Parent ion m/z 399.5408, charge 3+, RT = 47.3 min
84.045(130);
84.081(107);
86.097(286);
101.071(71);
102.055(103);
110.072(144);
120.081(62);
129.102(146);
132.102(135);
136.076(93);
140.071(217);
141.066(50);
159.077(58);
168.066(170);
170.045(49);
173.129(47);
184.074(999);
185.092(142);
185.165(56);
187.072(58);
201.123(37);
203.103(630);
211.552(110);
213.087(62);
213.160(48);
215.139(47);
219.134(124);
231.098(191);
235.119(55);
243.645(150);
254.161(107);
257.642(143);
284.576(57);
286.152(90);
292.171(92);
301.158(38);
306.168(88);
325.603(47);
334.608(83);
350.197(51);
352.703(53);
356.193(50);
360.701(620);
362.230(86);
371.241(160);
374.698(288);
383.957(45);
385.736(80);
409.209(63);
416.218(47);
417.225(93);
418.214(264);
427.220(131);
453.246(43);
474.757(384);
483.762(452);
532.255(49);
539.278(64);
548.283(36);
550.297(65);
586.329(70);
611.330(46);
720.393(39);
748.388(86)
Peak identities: [(84.05, "immonium E-H2O"), (86.10, "immonium L/I"), (102.06, "immonium E"), (110.07, "immonium H"), (132.10, "y1"), (136.08, "immonium Y"), (201.12, "y2-H2O"), (203.10, "a2"), (213.09, "b2-H2O"), (219.13, "y2"), (231.10, "b2"), (356.19, "y3"), (417.23, "int PRY"), (453.25, "y4"), (474.76, "y8-H2O 2+"), (483.76, "y8 2+"), (539.28, "y9-H2O 2+"), (548.28, "y9 2+"), (550.30, "y5"), (611.33, "int PRYPP"), (748.39, "int PRYPPH")]
Proposed peptide: TEPRYPPHSL
Estimated confidence: confident, 99%
Modified residues: none
Theoretical neutral mass: 1195.5986 Da
Precursor mass error: +1.7 ppm
Explained intensity: 37%
Cleavages seen: 7 of 9
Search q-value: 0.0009
Source protein: Nuclear receptor corepressor 2 (NCOR2, Q9Y618)
Protein positions: 15-24
Measured neutral mass: 1195.601 Da
Order taken from the database: P3-Y5

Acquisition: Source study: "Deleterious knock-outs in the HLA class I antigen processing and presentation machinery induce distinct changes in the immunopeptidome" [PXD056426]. Sample from Homo sapiens. Sample conditions: strain: HAP1; material: cultured cells; extract: HLA class I immunopeptides (W6/32 immunoprecipitation). The samples were not digested with a protease. The instrument was Q Exactive HF, and the fragmentation method was HCD.